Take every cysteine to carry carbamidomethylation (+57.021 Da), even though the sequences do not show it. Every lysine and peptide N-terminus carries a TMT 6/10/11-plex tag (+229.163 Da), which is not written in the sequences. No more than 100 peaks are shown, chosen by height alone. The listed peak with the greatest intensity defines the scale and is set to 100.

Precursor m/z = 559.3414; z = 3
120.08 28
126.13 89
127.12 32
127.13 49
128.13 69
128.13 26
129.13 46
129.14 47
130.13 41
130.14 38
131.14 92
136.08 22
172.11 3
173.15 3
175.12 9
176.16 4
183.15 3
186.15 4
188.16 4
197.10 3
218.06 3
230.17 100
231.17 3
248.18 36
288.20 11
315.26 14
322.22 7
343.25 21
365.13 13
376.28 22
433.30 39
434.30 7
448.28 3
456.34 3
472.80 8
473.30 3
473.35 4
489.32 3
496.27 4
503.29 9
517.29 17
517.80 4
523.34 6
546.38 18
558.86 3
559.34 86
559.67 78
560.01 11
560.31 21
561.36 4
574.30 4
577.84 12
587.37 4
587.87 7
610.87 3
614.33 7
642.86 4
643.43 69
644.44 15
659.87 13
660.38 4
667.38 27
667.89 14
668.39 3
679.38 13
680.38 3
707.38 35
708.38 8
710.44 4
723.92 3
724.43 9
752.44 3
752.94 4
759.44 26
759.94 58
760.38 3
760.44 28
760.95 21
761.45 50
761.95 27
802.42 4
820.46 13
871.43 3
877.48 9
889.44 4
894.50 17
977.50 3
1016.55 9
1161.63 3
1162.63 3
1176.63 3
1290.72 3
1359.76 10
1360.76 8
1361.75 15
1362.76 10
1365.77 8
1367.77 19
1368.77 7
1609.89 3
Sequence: ICGFLGRPLGK
Conf.: 99%
PTMs: only the fixed ones
Formula: C71[13C]8H132N18[15N]2O17S
Precursor mass error: +0.9 ppm
Intensity explained: 68%
Protein: Sulfotransferase 2B1 (SULT2B1, O00204)
Protein's organism: Homo sapiens
Measured neutral mass: 1675.002 Da
Residues whose order the peaks leave open: G3-F4
Ion assignments:
| m/z | ion |
|---|---|
| 230.17 | tag ion |
| 131.14 | reporter ion |
| 126.13 | reporter ion |
| 559.34 | precursor(3+) |
| 559.67 | precursor(3+)+i |
| 128.13 | reporter ion |
| 643.43 | y4 |
| 127.13 | reporter ion |
| 129.14 | reporter ion |
| 129.13 | reporter ion |
| 130.13 | reporter ion |
| 433.30 | y2 |
| 130.14 | reporter ion |
| 707.38 | b4 |
| 127.12 | reporter ion |
| 120.08 | immonium F |
| 667.38 | y10(2+) |
| 128.13 | reporter ion |
| 376.28 | y1 |
| 343.25 | b1 |
| 546.38 | y3 |
| 517.29 | b7(2+) |
| 644.44 | y4+i |
| 315.26 | a1 |
| 667.89 | y10(2+)+i |
| 365.13 | CGF internal |
| 820.46 | b5 |
| 679.38 | a4 |
| 560.01 | precursor(3+)+2i |
| 1016.55 | b7-17 |
| 503.29 | b2 |
| 877.48 | b6 |
| 708.38 | b4+i |
| 322.22 | y4(2+) |
| 434.30 | y2+i |
| 587.37 | y9(2+) |
| 517.80 | b7(2+)+i |
| 680.38 | a4+i |
| 668.39 | y10(2+)+2i |
| 231.17 | tag ion+i |

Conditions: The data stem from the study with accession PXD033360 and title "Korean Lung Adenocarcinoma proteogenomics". In terms of species, the sample is from Homo sapiens. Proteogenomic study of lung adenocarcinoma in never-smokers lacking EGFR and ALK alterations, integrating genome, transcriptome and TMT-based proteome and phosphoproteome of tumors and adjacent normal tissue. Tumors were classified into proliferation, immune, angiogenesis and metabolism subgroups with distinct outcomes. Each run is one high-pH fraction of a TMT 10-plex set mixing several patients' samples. Enzyme used for proteolysis: trypsin. Acquisition: HCD on Q Exactive.